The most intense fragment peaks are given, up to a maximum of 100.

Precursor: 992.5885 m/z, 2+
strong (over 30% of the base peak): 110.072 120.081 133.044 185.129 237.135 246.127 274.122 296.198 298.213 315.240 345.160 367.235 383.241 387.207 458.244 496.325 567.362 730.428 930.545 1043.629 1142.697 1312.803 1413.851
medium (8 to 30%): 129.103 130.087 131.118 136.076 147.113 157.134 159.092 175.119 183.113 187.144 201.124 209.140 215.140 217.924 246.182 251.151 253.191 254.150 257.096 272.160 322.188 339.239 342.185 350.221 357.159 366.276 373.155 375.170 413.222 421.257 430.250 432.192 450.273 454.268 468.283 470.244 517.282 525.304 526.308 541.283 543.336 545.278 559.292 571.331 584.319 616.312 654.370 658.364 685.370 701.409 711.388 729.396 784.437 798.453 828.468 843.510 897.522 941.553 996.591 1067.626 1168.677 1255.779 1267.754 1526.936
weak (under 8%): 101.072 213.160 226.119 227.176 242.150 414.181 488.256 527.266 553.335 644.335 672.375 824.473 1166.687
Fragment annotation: 185.129 b2 | 274.122 internal LC(cam) | 383.241 y3 | 345.160 internal ALC(cam) | 1043.629 y9 | 458.244 b4 | 1142.697 y10 | 298.213 b3 | 930.545 y8 | 1312.803 y12 | 1413.851 y13 | 133.044 immonium C(cam) | 246.127 internal LC(cam)-CO | 237.135 internal HV | 567.362 y5 | 496.325 y4 | 110.072 immonium H | 387.207 internal LC(cam)L | 730.428 y6 | 157.134 a2 | 357.159 internal C(cam)LT-H2O | 375.170 internal C(cam)LT | 729.396 b7 | 136.076 immonium Y | 254.150 internal LTG-H2O | 246.182 y2 | 430.250 a4 | 843.510 y7 | 209.140 internal HV-CO | 215.140 internal LT | 543.336 a5 | 251.151 internal LH | 187.144 internal LT-CO | 1526.936 y14 | 1255.779 y11 | 147.113 y1 | 711.388 b7-H2O | 129.103 y1-H2O | 322.188 internal ALH | 201.124 internal LS | 571.331 b5 | 272.160 internal LTG | 130.087 y1-NH3 | 183.113 internal LS-H2O | 350.221 internal LHV | 421.257 internal ALHV | 432.192 internal C(cam)LTG | 654.370 b6-H2O | 941.553 b9 | 672.375 b6 | 824.473 b8-H2O | 488.256 internal LC(cam)LT | 213.160 internal LV
Shortlist:
1) LALC(cam)LTGLVLSLYALHVK | firm
Modified residues: carbamidomethylation on C4
Chemical formula: C93H158N22O23S
Calculated mass: 1983.1591 Da
Share of listed intensity explained: 71%
Cleavages seen: 16 of 17
Protein: Vitamin K epoxide reductase complex subunit 1 (VKORC1, Q9BQB6)
Protein positions: 13-30
Taxon: Homo sapiens
Precursor neutral mass: 1983.162 Da
Order not shown by the fragments: L1-A2

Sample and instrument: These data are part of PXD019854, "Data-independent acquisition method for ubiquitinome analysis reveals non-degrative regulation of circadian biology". The sample originates from Homo sapiens. Sample conditions: strain: U2OS; material: cells; treatment: MG132 (proteasome inhibitor); dose: 10 µM; time: 4 h; medium: DMEM with 10% fetal bovine serum; extract: diGly (K-ε-GG) antibody enrichment; fraction: pool P2. The proteins had been digested by trypsin. Fragmentation by HCD; spectra measured on Q Exactive.